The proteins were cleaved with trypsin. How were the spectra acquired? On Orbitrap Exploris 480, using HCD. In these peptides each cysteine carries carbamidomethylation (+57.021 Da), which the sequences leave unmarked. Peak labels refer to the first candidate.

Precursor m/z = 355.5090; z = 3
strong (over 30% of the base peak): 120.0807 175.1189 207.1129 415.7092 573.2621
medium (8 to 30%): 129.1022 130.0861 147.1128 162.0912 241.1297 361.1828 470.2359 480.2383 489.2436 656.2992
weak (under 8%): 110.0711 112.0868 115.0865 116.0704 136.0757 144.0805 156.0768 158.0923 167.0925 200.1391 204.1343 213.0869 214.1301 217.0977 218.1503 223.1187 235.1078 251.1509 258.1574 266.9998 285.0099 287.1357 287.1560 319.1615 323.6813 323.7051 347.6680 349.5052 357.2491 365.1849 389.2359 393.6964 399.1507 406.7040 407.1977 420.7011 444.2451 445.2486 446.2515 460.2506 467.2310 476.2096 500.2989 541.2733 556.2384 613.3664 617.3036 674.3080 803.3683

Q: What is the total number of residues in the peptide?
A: Its length is 9 residues.

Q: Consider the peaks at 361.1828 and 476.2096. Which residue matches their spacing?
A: The spacing comes out at 115.0268. That corresponds to aspartate (D), residue mass 115.0269.

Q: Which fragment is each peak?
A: y1 at 175.1189, y3 at 361.1828, y4 at 476.2096, y5 at 573.2621, y5++ at 287.1357, y6++ at 365.1849, y7++ at 415.7092, y8++ at 489.2436, b2 at 235.1078, y1-NH3 at 158.0923, y5-NH3 at 556.2384, y7-H2O++ at 406.7040, y7-NH3++ at 407.1977, y8-H2O++ at 480.2383, b2-H2O at 217.0977, a2 at 207.1129, precursor-H2O+++ at 349.5052, internal-PD at 213.0869, internal-TR at 258.1574, internal-PDAD at 399.1507, internal-TRPD at 470.2359, imm(R-NH3) at 112.0868, imm(F) at 120.0807

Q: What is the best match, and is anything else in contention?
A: SFTRPDADR (prob. 99%)